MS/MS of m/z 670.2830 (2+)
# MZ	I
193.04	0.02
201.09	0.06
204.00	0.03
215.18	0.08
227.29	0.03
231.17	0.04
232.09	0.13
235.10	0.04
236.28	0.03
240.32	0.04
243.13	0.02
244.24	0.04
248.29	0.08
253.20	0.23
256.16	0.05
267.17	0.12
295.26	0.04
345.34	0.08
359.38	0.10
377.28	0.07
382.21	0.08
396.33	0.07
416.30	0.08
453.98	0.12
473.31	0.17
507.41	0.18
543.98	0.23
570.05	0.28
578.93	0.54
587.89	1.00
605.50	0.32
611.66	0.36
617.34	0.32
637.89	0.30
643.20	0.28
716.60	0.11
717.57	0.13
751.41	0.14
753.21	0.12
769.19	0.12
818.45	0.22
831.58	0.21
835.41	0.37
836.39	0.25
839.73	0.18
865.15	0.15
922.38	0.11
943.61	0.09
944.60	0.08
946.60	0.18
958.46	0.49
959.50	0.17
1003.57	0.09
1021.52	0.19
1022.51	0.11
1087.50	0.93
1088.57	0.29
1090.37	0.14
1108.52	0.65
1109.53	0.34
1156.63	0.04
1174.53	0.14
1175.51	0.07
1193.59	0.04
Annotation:
* 253.20 = y(2) +SF
* 382.21 = y(3) +E
* 835.41 = y(7)
* 1021.52 = y(9) +SV
* 1108.52 = y(10) +S
* 232.09 = b(2) +AC(+57.02)
* 958.46 = b(9)
* 1087.50 = b(10) +E
* 1174.53 = b(11) +S
* 587.89 = b(11)(2+)
* 235.10 = y(2)-H2O
* 818.45 = y(7)-NH3
* 1003.57 = y(9)-H2O
* 215.18 = b(2)-NH3
* 1156.63 = b(11)-H2O
* 204.00 = a(2)
* 836.39 = y(7) 13C
* 959.50 = b(9) 13C
* 1022.51 = y(9) 13C
* 1088.57 = b(10) 13C
* 1109.53 = y(10) 13C
* 1175.51 = b(11) 13C
First choice: AC(+57.02)SSVSHTQESF
Confidence: 99%
Runners-up: nothing close
Chemical formula: C54H82N16O22S | Bonds covered: 6 of 11 | Source protein: Spermatogenesis-associated protein 6 (Spata6, Q3U6K5) | Organism: Mus musculus | Observed mass: 1338.551 Da | Residues whose order the peaks leave open: A1-C2, S4-V5, S6-Q9

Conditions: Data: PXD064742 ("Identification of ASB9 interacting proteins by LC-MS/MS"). Organism(s): Mus musculus. Experimental condition: material: testis lysate; treatment: immunoprecipitation with anti-ASB9 antibody; extract: ASB9 immunoprecipitate, in-gel digest. The proteins underwent trypsin digestion. Note that the instrument was LTQ Orbitrap Velos. Expect fragment mass errors of up to 0.5 m/z.